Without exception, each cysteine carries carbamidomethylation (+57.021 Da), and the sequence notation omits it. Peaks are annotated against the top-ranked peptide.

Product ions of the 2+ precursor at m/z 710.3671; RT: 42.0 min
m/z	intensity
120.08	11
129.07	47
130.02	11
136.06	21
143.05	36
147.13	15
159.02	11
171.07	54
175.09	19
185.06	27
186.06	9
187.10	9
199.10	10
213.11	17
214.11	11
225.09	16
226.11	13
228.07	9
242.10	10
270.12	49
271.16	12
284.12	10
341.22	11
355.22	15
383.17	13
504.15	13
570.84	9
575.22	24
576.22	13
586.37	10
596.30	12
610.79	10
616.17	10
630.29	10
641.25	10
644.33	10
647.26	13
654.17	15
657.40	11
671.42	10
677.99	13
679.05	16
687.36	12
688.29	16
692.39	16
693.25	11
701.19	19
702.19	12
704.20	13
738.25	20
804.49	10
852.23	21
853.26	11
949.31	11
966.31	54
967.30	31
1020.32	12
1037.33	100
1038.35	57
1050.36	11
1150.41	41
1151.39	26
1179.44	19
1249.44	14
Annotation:
175.09 → y1
504.15 → y4
575.22 → y5
738.25 → y6
852.23 → y7
966.31 → y8
1037.33 → y9
1150.41 → y10
1249.44 → y11
171.07 → b2
270.12 → b3
383.17 → b4
949.31 → y8-NH3
1020.32 → y9-NH3
143.05 → a2
242.10 → a3
355.22 → a4
701.19 → precursor-H2O(2+)
136.06 → Y immonium
853.26 → y7 M+1
967.30 → y8 M+1
1038.35 → y9 M+1
1151.39 → y10 M+1
Suggested sequence: AVVIANNYAAEER
How sure: 99%
PTMs: none
Calculated monoisotopic mass: 1418.7154 Da
Error: +3.0 ppm
Explained intensity: 55%
Bond coverage: 9 of 12
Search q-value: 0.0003
Taxon: Exaiptasia diaphana
Neutral mass: 1418.720 Da

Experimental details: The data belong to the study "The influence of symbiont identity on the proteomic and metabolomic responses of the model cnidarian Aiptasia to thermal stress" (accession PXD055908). This sample is of Exaiptasia diaphana origin. Experimental condition: material: host tissue fraction (symbionts removed). Digestion of the proteins employed trypsin. Measured on Orbitrap Fusion Lumos (HCD). Fragment tolerance: 0.5 m/z.